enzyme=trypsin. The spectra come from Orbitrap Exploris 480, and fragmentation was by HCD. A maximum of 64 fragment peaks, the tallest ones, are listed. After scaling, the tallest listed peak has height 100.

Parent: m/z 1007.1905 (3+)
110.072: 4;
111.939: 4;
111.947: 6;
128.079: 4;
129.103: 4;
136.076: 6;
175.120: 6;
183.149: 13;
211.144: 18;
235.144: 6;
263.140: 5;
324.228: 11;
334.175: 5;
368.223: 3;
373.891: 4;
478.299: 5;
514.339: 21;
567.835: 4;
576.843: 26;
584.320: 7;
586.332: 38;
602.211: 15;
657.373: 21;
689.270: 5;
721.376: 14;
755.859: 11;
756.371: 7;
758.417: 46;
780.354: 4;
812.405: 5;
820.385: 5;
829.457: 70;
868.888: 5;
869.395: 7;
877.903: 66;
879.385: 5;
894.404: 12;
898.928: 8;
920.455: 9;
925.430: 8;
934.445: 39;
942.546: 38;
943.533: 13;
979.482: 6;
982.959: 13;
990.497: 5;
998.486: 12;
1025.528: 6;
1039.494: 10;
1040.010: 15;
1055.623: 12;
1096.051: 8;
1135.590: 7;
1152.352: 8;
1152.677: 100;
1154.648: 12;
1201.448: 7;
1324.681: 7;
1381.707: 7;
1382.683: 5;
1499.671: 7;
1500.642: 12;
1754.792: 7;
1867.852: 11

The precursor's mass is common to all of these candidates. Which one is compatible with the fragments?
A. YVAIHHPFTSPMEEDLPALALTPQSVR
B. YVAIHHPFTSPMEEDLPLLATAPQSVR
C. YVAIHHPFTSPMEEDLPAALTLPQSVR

It is B, YVAIHHPFTSPMEEDLPLLATAPQSVR. b and y ions matched: 16 for A, 22 for B and 16 for C.

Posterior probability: 0.99
Matched peaks:
H immonium 110.072
Y immonium 136.076
y1 175.120
int(LP-CO) 183.149
int(LP) 211.144
a2 235.144
b2 263.140
int(LPL) 324.228
b3 334.175
y11-H2O++ 567.835
y11++ 576.843
b5 584.320
y5 586.332
int(PMEED) 602.211
y6 657.373
b6 721.376
b13++ 755.859
y7 758.417
b14++ 820.385
y8 829.457
b15-H2O++ 868.888
b15-H2O++ iso1 869.395
b15++ 877.903
b16-H2O++ 925.430
b16++ 934.445
y9 942.546
b17++ 982.959
b18++ 1039.494
y10 1055.623
b19++ 1096.051
y11 1152.677
b15 1754.792
b16 1867.852